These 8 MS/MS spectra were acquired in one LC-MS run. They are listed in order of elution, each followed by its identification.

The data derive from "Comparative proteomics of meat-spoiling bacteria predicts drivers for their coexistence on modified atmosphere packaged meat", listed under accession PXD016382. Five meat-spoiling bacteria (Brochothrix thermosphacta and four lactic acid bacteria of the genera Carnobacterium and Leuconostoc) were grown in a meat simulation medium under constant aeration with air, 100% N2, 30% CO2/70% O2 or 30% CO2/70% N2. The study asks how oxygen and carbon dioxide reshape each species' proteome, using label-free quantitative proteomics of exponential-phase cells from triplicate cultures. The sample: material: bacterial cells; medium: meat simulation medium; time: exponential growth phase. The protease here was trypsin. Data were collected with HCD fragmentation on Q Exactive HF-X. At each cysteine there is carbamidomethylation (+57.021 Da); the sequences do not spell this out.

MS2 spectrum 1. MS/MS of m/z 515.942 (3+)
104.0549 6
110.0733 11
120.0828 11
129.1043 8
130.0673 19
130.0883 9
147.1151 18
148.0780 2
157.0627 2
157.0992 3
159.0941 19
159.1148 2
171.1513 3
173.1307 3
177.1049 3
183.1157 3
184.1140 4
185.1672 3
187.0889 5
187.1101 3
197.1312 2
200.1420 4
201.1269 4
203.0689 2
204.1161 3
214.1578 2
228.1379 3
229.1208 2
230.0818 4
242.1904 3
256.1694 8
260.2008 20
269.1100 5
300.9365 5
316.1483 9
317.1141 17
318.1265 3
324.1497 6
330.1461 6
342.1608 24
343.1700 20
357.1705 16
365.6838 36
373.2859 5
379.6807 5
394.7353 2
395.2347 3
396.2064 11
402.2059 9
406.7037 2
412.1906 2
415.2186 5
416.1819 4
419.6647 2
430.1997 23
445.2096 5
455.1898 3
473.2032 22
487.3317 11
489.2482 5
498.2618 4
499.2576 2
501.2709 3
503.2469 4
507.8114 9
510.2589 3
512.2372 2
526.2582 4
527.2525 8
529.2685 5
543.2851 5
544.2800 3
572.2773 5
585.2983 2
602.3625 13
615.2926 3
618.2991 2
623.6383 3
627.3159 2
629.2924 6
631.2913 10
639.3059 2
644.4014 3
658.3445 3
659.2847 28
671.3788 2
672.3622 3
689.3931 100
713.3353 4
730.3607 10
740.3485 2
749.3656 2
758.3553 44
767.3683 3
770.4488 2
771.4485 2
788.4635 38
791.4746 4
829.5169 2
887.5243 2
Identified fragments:
ion	m/z
y1	147.1151
y2	260.2008
y3	373.2859
y4	487.3317
y5	602.3625
y6	689.3931
y7	788.4635
y7^2+	394.7353
y8	887.5243
b3	342.1608
b4	473.2032
b5	659.2847
b5^2+	330.1461
b6	758.3553
b6^2+	379.6807
y1-18	129.1043
y1-17	130.0883
y2-18	242.1904
y6-18	671.3788
y6-17	672.3622
y7-18	770.4488
b2-18	187.0889
b3-18	324.1497
b4-18	455.1898
b6-18	740.3485
a2	177.1049
a4	445.2096
a5	631.2913
a6	730.3607
int. VS-28	159.1148
int. VS	187.1101
int. NL-28	200.1420
int. SD	203.0689
int. NL	228.1379
int. DN	230.0818
int. HM	269.1100
int. SDN	317.1141
int. FHM	416.1819
int. SDNL	430.1997
Imm-M	104.0549
Imm-H	110.0733
Imm-F	120.0828
Imm-W	159.0941
Proposed sequence: GFHMWVVSDNLLK, probability 0.99

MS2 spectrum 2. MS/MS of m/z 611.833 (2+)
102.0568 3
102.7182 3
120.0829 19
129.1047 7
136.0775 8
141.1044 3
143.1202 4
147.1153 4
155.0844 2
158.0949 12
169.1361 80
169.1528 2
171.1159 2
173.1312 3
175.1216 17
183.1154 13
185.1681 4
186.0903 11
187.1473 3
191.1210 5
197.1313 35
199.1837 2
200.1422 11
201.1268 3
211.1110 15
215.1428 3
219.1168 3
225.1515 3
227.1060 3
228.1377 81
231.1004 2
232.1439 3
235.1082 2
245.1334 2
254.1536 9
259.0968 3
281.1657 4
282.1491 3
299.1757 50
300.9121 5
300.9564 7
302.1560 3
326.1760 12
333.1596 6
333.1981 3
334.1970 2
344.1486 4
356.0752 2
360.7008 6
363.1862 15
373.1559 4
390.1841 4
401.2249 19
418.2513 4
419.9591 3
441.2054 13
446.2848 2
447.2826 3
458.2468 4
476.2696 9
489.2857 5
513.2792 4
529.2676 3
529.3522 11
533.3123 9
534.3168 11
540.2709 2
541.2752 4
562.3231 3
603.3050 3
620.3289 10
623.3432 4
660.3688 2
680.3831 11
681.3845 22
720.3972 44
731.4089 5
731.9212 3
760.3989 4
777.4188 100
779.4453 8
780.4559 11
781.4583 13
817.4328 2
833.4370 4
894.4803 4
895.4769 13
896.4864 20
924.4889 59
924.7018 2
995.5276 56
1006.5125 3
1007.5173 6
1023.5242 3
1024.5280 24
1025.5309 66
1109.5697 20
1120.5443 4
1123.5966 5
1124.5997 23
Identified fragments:
ion	m/z
y1	175.1216
y3	363.1862
y4	476.2696
y5	623.3432
y6	720.3972
y6^2+	360.7008
y7	777.4188
y8	924.4889
y9	995.5276
y10	1109.5697
b2	228.1377
b3	299.1757
y1-17	158.0949
y7-17	760.3989
b2-17	211.1110
b3-18	281.1657
b3-17	282.1491
a2	200.1422
int. LG-28	143.1202
int. GP	155.0844
int. LG	171.1159
int. NA	186.0903
int. AF-28	191.1210
int. AF	219.1168
int. PF	245.1334
int. FGP	302.1560
int. NAF	333.1596
int. NAFG	390.1841
Imm-F	120.0829
Proposed sequence: INAFGPFLGMR, probability 0.99

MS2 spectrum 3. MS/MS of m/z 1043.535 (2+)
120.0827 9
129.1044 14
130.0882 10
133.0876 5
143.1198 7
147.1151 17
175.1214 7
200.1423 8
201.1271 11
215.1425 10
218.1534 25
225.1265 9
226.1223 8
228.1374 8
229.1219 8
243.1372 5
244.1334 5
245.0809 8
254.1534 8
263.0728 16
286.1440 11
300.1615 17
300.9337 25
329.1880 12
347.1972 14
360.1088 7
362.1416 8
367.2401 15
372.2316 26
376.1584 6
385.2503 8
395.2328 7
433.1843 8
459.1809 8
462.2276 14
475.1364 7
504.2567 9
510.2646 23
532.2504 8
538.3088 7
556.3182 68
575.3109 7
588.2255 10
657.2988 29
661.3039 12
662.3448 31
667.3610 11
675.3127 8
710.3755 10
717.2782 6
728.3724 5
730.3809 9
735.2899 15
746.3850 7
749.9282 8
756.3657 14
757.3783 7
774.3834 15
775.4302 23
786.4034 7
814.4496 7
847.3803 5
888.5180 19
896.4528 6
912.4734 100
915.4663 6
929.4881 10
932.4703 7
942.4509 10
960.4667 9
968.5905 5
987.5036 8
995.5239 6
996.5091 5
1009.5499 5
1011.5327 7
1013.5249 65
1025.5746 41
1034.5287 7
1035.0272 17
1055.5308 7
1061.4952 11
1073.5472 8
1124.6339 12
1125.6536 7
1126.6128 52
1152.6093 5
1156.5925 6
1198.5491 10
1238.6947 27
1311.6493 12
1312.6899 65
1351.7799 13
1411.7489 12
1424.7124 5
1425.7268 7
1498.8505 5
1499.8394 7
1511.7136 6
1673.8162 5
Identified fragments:
ion	m/z
y1	147.1151
y2	218.1534
y3	347.1972
y4	462.2276
y5	575.3109
y6	662.3448
y7	775.4302
y8	888.5180
y9	1025.5746
y11	1238.6947
y12	1351.7799
y13	1498.8505
y13^2+	749.9282
y14^2+	814.4496
y16^2+	929.4881
b2	229.1219
b4	459.1809
b5	588.2255
b6	735.2899
b9	1061.4952
b10	1198.5491
b11	1311.6493
b12	1424.7124
y1-18	129.1044
y1-17	130.0882
y2-18	200.1423
y3-18	329.1880
b6-18	717.2782
a2	201.1271
prec-18^2+	1034.5287
prec-17^2+	1035.0272
int. DDE	360.1088
int. DDDE	475.1364
Imm-F	120.0827
b12 isotope	1425.7268
Proposed sequence: LDDDEFLNVHLLSLDEAK, probability 0.99

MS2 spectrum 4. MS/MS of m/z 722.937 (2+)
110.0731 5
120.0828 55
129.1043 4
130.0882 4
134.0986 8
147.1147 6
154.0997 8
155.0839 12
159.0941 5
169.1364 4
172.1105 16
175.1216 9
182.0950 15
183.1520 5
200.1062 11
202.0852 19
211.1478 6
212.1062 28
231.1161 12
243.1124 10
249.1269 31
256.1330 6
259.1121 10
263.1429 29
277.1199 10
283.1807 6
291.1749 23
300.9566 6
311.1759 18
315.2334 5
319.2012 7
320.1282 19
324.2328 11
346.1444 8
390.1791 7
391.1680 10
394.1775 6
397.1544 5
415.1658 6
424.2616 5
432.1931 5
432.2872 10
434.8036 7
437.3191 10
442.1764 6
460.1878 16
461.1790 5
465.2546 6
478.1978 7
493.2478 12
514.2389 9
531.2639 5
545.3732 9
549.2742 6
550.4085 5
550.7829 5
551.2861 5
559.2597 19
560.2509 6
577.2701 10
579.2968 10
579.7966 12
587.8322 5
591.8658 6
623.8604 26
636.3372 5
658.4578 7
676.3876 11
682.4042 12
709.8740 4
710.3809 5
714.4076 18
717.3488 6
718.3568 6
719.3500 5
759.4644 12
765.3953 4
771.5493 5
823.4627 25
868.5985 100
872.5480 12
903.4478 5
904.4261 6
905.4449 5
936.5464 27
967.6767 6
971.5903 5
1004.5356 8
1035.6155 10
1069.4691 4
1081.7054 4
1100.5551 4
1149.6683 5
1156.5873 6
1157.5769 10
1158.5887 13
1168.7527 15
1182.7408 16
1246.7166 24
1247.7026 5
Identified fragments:
ion	m/z
y1	147.1147
y3	319.2012
y4	432.2872
y5	545.3732
y6	658.4578
y7	771.5493
y8	868.5985
y8^2+	434.8036
y9	967.6767
y10	1081.7054
y11	1168.7527
b2	277.1199
b4	478.1978
b5	577.2701
y1-18	129.1043
y1-17	130.0882
b2-18	259.1121
b3-18	346.1444
b4-18	460.1878
b4-17	461.1790
b5-18	559.2597
a2	249.1269
a5	549.2742
int. NVP	311.1759
int. PII	324.2328
int. NVPI	424.2616
int. PIII	437.3191
Imm-F	120.0828
Proposed sequence: EFSNVPIIILTAK, probability 0.99
Likely interfering peptide: QAPNVLFQM[+15.9949]LLR/2 at m/z 723.41, with y1 175.1216, b2 200.1062, y5 676.3876, y6 823.4627, y7 936.5464, y8 1035.6155, y10 1246.7166

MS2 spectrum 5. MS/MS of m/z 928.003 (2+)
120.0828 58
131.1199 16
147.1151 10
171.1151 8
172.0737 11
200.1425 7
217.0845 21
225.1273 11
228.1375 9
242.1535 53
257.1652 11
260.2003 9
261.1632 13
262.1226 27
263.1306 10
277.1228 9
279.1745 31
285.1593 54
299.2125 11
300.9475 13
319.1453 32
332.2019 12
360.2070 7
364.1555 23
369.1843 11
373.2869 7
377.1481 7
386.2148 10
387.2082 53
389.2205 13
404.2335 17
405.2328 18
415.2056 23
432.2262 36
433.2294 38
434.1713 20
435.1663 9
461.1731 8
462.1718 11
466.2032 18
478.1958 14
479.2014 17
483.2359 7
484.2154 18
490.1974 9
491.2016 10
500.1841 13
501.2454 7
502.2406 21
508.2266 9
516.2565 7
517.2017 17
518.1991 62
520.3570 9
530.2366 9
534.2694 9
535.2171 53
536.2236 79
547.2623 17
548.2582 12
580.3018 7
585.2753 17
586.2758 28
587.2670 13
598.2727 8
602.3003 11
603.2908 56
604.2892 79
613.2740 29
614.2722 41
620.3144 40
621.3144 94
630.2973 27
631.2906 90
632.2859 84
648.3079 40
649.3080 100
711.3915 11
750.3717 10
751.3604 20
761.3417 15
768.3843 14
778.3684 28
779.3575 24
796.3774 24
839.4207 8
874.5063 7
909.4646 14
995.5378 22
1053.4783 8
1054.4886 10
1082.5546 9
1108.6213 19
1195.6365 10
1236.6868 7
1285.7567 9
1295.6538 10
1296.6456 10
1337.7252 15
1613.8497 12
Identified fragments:
ion	m/z
y1	147.1151
y2	260.2003
y3	373.2869
y4	520.3570
y8	995.5378
y9	1108.6213
y10	1236.6868
y11	1337.7252
y13	1613.8497
b2	242.1535
b3	389.2205
b2-17	225.1273
b4-17	501.2454
Imm-F	120.0828
Proposed sequence: LQFETQLCSDIFLLK, probability 0.90

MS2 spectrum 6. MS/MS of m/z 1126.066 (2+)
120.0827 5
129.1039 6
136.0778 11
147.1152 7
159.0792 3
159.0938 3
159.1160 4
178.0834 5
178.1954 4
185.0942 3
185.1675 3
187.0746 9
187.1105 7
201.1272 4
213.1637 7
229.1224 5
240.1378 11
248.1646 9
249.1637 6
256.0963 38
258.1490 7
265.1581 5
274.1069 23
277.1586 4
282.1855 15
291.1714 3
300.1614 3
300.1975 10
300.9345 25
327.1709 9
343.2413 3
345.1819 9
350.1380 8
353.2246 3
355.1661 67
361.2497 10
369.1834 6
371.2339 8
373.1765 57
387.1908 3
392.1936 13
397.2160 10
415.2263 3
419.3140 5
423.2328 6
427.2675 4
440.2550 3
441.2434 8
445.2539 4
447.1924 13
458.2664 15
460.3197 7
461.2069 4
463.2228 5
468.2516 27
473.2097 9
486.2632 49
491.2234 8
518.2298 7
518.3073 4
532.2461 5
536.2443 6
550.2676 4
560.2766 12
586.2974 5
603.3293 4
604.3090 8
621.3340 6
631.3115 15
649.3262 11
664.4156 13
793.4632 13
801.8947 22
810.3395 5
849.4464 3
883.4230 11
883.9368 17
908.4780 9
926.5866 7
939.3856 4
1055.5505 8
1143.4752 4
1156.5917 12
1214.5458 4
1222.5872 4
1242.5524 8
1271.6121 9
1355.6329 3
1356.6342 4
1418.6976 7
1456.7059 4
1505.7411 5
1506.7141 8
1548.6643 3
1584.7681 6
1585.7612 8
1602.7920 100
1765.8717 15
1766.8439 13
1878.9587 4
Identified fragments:
ion	m/z
y1	147.1152
y2	248.1646
y3	361.2497
y4	460.3197
y6	664.4156
y7	793.4632
y8	908.4780
y9	1055.5505
y10	1156.5917
y11	1271.6121
y12	1418.6976
y13	1505.7411
y14	1602.7920
y14^2+	801.8947
y15	1765.8717
y15^2+	883.4230
y16	1878.9587
b2	187.0746
b3	274.1069
b4	373.1765
b5	486.2632
b6	649.3262
y1-18	129.1039
y3-18	343.2413
y14-18	1584.7681
y14-17	1585.7612
b3-18	256.0963
b4-18	355.1661
b5-18	468.2516
b6-18	631.3115
a2	159.0792
a4	345.1819
a5	458.2664
a6	621.3340
int. SV-28	159.1160
int. PS	185.0942
int. VL-28	185.1675
int. SV	187.1105
int. VL	213.1637
int. ASV-18	240.1378
int. LY-28	249.1637
int. ASV	258.1490
int. LY	277.1586
int. SVL-18	282.1855
int. SVL	300.1975
int. SFD	350.1380
int. ASVL	371.2339
int. PSFD	447.1924
Imm-F	120.0827
Imm-Y	136.0778
Proposed sequence: DASVLYPSFDTFDEGFVLTK, probability 0.99

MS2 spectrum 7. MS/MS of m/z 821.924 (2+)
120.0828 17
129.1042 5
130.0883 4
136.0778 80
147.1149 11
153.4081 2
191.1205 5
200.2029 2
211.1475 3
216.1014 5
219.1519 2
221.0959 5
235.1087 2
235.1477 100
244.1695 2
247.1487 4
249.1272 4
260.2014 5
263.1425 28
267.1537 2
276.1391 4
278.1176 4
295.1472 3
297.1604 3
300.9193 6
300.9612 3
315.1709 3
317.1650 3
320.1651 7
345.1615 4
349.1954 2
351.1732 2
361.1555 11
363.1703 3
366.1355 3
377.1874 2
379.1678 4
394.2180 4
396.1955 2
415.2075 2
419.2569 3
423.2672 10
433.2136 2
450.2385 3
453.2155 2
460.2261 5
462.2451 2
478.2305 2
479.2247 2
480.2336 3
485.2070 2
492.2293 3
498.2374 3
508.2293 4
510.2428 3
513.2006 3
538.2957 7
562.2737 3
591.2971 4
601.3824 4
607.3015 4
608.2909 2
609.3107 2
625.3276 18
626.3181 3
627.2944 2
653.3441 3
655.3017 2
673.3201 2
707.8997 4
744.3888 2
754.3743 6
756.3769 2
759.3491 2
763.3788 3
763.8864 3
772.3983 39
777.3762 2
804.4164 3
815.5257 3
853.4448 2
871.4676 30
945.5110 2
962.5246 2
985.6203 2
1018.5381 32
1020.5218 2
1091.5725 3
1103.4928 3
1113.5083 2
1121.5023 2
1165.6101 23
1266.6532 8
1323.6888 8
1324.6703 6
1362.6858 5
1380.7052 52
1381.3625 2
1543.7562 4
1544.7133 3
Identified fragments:
ion	m/z
y1	147.1149
y2	260.2014
y3	423.2672
y4	538.2957
y5	625.3276
y6	772.3983
y7	871.4676
y8	1018.5381
y9	1165.6101
y10	1266.6532
y11	1323.6888
y12	1380.7052
y13	1543.7562
b2	263.1425
b3	320.1651
b4	377.1874
y1-18	129.1042
y1-17	130.0883
y11-18^2+	653.3441
y12-18	1362.6858
y13-18^2+	763.3788
b5-18	460.2261
b6-18	607.3015
a2	235.1477
int. GGT	216.1014
int. FV-28	219.1519
int. YG	221.0959
int. FS	235.1087
int. FV	247.1487
int. TF	249.1272
int. FF-28	267.1537
int. YGG	278.1176
int. FF	295.1472
int. GGTF	363.1703
int. SDY	366.1355
int. YGGT	379.1678
int. FFV	394.2180
int. TFF	396.1955
Imm-F	120.0828
Imm-Y	136.0778
y13-18^2+ isotope	763.8864
Proposed sequence: VYGGTFFVFSDYLK, probability 0.99

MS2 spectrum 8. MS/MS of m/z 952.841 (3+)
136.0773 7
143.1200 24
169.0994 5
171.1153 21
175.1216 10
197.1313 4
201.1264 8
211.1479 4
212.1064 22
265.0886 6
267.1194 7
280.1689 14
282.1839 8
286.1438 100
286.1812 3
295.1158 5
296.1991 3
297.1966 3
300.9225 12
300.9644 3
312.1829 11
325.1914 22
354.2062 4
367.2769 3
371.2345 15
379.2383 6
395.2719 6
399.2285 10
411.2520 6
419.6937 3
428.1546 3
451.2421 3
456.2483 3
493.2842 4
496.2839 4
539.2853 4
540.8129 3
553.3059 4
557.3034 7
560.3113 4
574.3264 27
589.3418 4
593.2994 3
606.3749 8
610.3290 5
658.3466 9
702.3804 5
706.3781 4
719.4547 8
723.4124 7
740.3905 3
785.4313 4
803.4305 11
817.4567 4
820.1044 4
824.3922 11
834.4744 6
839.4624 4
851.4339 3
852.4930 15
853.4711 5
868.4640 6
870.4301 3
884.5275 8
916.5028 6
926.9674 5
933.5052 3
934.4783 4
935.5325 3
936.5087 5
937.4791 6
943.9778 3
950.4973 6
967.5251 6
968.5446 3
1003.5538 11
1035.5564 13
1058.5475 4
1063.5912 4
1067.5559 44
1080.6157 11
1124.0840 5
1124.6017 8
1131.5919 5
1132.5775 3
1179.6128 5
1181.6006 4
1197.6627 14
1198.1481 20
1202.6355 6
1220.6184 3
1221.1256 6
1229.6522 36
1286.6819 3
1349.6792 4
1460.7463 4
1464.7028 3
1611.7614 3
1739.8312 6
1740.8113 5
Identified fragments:
ion	m/z
y1	175.1216
y2	312.1829
y3	411.2520
y4	574.3264
y5	702.3804
y6	803.4305
y7	916.5028
y8	1003.5538
y9	1131.5919
y10	1202.6355
y11	1349.6792
y12	1464.7028
y13	1611.7614
y14	1739.8312
y14^2+	870.4301
y15^2+	926.9674
y18^2+	1067.5559
y19^2+	1124.0840
y21^2+	1229.6522
b2	171.1153
b3	286.1438
b4	399.2285
b5	496.2839
b6	610.3290
b7	723.4124
y9-18^2+	557.3034
y18-64^2+	1035.5564
y18-18^2+	1058.5475
y21-17^2+	1221.1256
b6-17	593.2994
b7-17	706.3781
a2	143.1200
a4	371.2345
int. PA	169.0994
int. SL	201.1264
int. LP	211.1479
int. PN	212.1064
int. LPA	282.1839
int. LPN	325.1914
int. LPAI	395.2719
int. PNLPA	493.2842
Imm-Y	136.0773
Proposed sequence: GIDLPNLPAIIQFDM[+15.9949]AQSLTQYVHR, probability 0.99